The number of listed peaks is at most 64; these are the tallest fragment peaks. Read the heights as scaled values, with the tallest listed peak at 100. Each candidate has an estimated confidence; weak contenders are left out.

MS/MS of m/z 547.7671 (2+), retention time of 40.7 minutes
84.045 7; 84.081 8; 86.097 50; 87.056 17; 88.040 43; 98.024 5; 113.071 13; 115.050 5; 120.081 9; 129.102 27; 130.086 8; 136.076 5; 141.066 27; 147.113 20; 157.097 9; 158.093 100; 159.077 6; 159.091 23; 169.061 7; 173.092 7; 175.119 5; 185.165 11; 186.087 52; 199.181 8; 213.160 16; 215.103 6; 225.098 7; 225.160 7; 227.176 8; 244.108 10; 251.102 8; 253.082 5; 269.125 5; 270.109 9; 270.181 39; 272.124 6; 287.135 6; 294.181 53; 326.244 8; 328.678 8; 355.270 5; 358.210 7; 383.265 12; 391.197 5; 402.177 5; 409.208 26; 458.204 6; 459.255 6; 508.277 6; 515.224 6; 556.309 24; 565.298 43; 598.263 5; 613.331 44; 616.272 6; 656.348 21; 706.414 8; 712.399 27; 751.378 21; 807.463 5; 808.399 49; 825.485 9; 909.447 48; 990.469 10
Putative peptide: NATGWGVDFK (confidence 99%)
PTMs: none | Formula: C50H71N13O15 | Calculated monoisotopic mass: 1093.5193 Da | Mass error: +0.4 ppm | Bonds covered: 8 of 9 | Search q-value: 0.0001 | Source protein: Circadian clock protein KaiC3 (kaiC3, P74503) | Measured neutral mass: 1093.520 Da | Residues the ladder does not order: N1-A2
Fragment ions:
  84.081 imm(K-NH3)
  87.056 a1
  88.040 imm(D)
  120.081 imm(F)
  129.102 y1-H2O
  130.086 y1-NH3
  141.066 int(TG-H2O)
  147.113 y1
  158.093 a2
  159.077 int(TG)
  159.091 imm(W)
  169.061 b2-NH3
  173.092 int(AT)
  186.087 b2
  215.103 int(VD)
  244.108 int(GW)
  269.125 b3-H2O
  270.109 b3-NH3
  272.124 int(GVD)
  287.135 b3
  294.181 y2
  391.197 y3-H2O
  402.177 int(TGWG)
  409.208 y3
  458.204 int(WGVD)
  508.277 y4
  565.298 y5
  751.378 y6
  808.399 y7
  909.447 y8
Probable co-eluting peptide: GVLLVGPPGTGK, 2+, precursor 547.83. Ions: b2 157.097, b3 270.181, b4 383.265, y5 459.255, y6 556.309, y7 613.331, y8 712.399, y9 825.485

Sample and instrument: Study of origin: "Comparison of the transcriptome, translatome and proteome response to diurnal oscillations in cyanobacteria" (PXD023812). This one is from Synechocystis sp. PCC 6803 substr. GT-I. The sample: strain: PCC 6803 substrain GT-I; material: cells; medium: BG-11; setting: turbidostat photobioreactor, artificial day-night light regime, 7% CO2. The proteins underwent trypsin digestion. Note that the data were acquired on Q Exactive HF with HCD fragmentation.